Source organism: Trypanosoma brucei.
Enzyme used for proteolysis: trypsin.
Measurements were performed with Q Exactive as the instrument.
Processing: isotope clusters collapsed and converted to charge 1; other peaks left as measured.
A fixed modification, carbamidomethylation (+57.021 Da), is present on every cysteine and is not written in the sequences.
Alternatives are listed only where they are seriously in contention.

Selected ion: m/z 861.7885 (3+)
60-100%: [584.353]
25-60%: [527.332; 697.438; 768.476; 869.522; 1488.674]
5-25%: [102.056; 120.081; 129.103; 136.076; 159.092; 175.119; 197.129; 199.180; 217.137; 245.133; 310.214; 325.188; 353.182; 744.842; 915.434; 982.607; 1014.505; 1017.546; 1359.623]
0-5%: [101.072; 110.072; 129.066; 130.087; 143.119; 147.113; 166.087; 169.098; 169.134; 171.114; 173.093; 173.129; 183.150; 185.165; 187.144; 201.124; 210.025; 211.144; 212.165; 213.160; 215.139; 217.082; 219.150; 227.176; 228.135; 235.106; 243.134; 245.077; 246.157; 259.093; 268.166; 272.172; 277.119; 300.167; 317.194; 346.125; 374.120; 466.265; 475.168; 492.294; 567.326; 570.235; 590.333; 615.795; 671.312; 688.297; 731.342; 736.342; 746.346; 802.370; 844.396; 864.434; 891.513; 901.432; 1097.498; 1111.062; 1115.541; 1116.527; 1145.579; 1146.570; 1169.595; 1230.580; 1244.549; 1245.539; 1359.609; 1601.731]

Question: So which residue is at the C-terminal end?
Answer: R = arginine.

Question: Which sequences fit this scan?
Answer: LMFSIDHAVTDEEILTALGPLAAR
P(correct): 99%

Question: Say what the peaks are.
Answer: [(175.119, "y1"), (246.157, "y2"), (317.194, "y3"), (527.332, "y5"), (584.353, "y6"), (697.438, "y7"), (768.476, "y8"), (869.522, "y9"), (982.607, "y10"), (245.133, "b2"), (844.396, "b7"), (915.434, "b8"), (1014.505, "b9"), (1115.541, "b10"), (1230.580, "b11"), (615.795, "b11++"), (1359.623, "b12"), (1488.674, "b13"), (744.842, "b13++"), (1601.731, "b14"), (1169.595, "b22++"), (300.167, "y3-NH3"), (567.326, "y6-NH3"), (671.312, "b12-H2O++"), (217.137, "a2"), (143.119, "AV-CO internal"), (171.114, "AV internal"), (173.093, "TA internal"), (173.129, "SI-CO internal"), (183.150, "PL-CO internal"), (187.144, "LT-CO internal"), (197.129, "LT-H2O internal"), (199.180, "IL-CO internal"), (201.124, "SI internal"), (211.144, "PL internal"), (215.139, "LT internal"), (217.082, "TD internal"), (227.176, "IL internal"), (235.106, "FS internal"), (243.134, "EI internal"), (245.077, "DE internal"), (259.093, "EE internal"), (268.166, "LGP internal"), (346.125, "TDE internal"), (374.120, "DEE internal"), (475.168, "TDEE internal"), (102.056, "E immonium"), (110.072, "H immonium"), (120.081, "F immonium")]

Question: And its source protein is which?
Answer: RNA-binding protein (Tb06.26G9.840, Q587B0), residues 278 to 301.

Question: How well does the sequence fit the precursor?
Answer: Against the calculated m/z of 861.7878, the error is +0.9 ppm.

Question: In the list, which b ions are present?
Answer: b2, b7, b8, b9, b10, b11, b12, b13, b14 and b22.